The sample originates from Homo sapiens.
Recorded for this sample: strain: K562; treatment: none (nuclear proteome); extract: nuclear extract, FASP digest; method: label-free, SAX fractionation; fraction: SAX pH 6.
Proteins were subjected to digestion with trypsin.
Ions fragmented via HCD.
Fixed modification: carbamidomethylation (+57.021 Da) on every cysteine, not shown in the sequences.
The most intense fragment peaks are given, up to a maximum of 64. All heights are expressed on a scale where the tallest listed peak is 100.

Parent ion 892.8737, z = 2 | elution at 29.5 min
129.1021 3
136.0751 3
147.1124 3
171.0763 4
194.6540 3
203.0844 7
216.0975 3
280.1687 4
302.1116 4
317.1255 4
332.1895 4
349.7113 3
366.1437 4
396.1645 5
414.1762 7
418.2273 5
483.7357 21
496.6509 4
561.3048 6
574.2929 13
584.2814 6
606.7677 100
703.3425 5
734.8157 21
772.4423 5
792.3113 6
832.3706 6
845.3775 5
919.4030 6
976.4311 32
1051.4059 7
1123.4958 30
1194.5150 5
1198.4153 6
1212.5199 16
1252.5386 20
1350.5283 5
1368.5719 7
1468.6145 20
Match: MANTDEFGSEENQNAK
Conf.: 99%
Alternative assignments: n/a
Molecular formula: C71H109N21O31S | Theoretical neutral mass: 1783.7319 Da | Bonds covered: 11 of 15 | Protein: Methylcytosine dioxygenase TET3 (TET3, O43151) | Location: 1118-1133 | Observed mass: 1783.733 Da
Identified fragments: y1-H2O+ (129.1021), y1+ (147.1124), b2+ (203.0844), int. NT (216.0975), b3+ (317.1255), y3+ (332.1895), y5+ (574.2929), y6+ (703.3425), y13++ (734.8157), y7+ (832.3706), y8+ (919.4030), y9+ (976.4311), y10+ (1123.4958), y11+ (1252.5386), y12-NH3+ (1350.5283), y13+ (1468.6145)